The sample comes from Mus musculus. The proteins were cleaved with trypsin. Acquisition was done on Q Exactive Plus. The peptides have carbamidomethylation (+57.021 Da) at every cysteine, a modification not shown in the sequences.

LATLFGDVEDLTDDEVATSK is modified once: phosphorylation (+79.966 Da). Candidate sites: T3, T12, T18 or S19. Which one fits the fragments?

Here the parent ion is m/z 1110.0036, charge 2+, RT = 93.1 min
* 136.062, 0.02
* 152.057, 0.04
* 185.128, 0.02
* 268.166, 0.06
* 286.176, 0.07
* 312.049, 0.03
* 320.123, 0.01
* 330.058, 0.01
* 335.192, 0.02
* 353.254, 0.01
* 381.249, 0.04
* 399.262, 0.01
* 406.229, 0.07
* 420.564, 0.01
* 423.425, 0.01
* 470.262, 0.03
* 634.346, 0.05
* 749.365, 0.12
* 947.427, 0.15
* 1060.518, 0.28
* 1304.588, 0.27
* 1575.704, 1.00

The evidence from y4 at 406.229, y6 at 634.346 and y7 at 749.365 fits T12 and not T18. y4 at 406.229, y6 at 634.346 and y7 at 749.365: consistent with T12, not with S19. Compatible with b3 at 286.176 and b4 at 399.262: T12. Not compatible: T3. The peptide is LATLFGDVEDLT[Phospho]DDEVATSK; the site is T12.

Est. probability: 99%
Identified fragments:
- y15-H3PO4, 1575.704
- y10-H3PO4, 1060.518
- y12-H3PO4, 1304.588
- y9-H3PO4, 947.427
- y7, 749.365
- y4, 406.229
- b3, 286.176
- b3-H2O, 268.166
- y6, 634.346
- b4-H2O, 381.249
- y3, 335.192
- b2, 185.128
- int FGD, 320.123
- b4, 399.262